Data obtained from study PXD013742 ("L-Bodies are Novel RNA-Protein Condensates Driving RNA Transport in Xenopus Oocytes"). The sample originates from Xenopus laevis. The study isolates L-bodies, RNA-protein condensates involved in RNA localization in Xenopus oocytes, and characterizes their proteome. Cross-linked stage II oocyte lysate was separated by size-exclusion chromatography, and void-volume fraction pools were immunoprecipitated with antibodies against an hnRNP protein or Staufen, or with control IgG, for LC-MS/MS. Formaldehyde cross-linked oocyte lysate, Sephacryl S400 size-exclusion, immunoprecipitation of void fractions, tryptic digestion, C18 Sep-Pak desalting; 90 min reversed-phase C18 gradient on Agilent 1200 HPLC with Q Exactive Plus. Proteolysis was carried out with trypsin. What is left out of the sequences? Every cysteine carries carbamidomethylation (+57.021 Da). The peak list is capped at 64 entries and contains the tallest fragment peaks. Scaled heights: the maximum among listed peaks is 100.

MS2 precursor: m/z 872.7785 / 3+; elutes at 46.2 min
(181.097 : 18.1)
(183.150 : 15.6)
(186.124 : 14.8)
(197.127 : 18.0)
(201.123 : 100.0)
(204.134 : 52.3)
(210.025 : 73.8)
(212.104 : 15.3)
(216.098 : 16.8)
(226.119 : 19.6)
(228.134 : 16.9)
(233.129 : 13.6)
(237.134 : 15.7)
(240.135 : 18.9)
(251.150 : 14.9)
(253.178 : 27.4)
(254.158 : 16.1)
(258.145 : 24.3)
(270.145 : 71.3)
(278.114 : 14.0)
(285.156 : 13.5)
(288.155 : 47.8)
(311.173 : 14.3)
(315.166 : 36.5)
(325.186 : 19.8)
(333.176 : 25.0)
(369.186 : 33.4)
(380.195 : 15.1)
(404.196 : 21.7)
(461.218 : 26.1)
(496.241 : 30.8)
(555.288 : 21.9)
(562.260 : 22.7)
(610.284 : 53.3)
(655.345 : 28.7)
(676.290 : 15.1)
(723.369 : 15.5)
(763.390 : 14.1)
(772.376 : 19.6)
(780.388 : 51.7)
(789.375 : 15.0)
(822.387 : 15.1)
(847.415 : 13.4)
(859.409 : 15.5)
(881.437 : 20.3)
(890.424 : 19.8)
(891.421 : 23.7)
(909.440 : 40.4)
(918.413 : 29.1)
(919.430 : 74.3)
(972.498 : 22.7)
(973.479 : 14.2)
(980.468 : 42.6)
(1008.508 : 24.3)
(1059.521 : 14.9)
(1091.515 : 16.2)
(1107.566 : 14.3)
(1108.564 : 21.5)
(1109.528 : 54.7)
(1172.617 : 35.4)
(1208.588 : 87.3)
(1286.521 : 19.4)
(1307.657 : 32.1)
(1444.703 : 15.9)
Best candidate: TVSLGASAKDELHVVEAEGINYEGK, probability 0.99
Mods: none
Molecular formula: C113H182N30O41
Monoisotopic mass: 2615.3079 Da
Share of listed intensity explained: 55%
Bond coverage: 14 of 24
Residues the ladder does not order: T1-V2, L4-E11, V15-E16, G24-K25
Fragment assignments: 186.124 [y2-H2O], 201.123 [b2], 204.134 [y2], 216.098 [int(GAS)], 228.134 [int(IN)], 237.134 [int(HV)], 240.135 [int(SLG-H2O)], 251.150 [int(LH)], 258.145 [int(SLG)], 270.145 [b3-H2O], 278.114 [int(NY)], 285.156 [int(GIN)], 288.155 [b3], 315.166 [y3-H2O], 333.176 [y3], 380.195 [int(ELH)], 496.241 [y4], 610.284 [y5], 655.345 [b13^2], 723.369 [y6], 780.388 [y7], 891.421 [y8-H2O], 909.440 [y8], 980.468 [y9], 1059.521 [b11], 1091.515 [y10-H2O], 1172.617 [b12], 1208.588 [y11], 1307.657 [y12], 1444.703 [y13]